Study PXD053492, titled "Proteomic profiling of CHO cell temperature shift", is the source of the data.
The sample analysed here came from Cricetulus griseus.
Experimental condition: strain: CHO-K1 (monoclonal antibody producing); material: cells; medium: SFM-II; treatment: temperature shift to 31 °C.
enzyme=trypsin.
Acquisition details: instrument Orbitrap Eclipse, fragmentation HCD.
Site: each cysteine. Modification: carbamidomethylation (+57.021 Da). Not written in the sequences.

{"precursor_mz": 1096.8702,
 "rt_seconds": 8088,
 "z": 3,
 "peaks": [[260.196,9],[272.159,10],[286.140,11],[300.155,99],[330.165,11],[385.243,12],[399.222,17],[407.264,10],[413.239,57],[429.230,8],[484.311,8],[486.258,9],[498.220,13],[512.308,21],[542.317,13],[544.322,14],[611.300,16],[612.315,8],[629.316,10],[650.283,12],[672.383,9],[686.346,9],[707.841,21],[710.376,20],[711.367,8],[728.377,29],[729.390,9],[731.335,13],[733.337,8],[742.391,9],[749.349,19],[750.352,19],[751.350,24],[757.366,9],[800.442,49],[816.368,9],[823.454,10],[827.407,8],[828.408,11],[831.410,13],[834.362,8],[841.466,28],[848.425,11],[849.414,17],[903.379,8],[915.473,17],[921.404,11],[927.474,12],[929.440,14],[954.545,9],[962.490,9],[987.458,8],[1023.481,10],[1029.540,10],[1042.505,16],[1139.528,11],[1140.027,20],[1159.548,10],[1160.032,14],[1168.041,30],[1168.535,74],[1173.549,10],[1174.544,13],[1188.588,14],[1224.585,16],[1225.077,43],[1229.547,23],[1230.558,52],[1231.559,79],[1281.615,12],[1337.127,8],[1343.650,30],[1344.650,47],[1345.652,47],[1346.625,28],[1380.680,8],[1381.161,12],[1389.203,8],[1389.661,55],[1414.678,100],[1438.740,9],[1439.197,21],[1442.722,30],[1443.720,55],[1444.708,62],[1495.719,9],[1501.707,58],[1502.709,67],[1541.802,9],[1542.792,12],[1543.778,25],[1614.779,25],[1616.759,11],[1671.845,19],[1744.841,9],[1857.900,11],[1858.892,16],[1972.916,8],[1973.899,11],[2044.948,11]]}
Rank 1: ADIIVSELLGSFADNELSPECLDGAQHFLK (near certain, 99%)
Modifications: only the fixed ones | Elemental formula: C145H226N36O49S | Calculated mass: 3287.6020 Da | Precursor mass error: -4.0 ppm | Share of listed intensity explained: 50% | Measured neutral mass: 3287.589 Da | Order taken from the database: A1-I3, S11-A13, N15-E16, P19-E20, C21-L22, G24-A25, L29-K30
Ion assignments:
| m/z | ion |
|---|---|
| 1414.678 | y12+ |
| 300.155 | b3+ |
| 1168.535 | y21++ 13C |
| 1502.709 | y13+ 13C |
| 1501.707 | y13+ |
| 413.239 | b4+ |
| 800.442 | y7+ |
| 1345.652 | y24++ |
| 1225.077 | y22++ 13C |
| 1168.041 | y21++ |
| 728.377 | b7+ |
| 841.466 | b8+ |
| 1614.779 | y14+ |
| 751.350 | y13++ |
| 707.841 | y12++ |
| 512.308 | b5+ |
| 710.376 | b7-H2O+ |
| 1140.027 | y20++ 13C |
| 915.473 | y8+ |
| 1858.892 | y16+ 13C |
| 1224.585 | y22++ |
| 544.322 | y4+ |
| 929.440 | y16++ |
| 1188.588 | y10+ |
| 1542.792 | y28-H2O++ |
| 385.243 | a4+ |
| 1857.900 | y16+ |
| 330.165 | int SEL |
| 286.140 | int LDG |
| 1139.528 | y20++ |
| 407.264 | y3+ |
| 272.159 | a3+ |
| 823.454 | b8-H2O+ |
| 954.545 | b9+ |
| 260.196 | y2+ |
| 672.383 | y5+ |
| 484.311 | a5+ |
| 1972.916 | y17+ |
| 1337.127 | y24-NH3++ |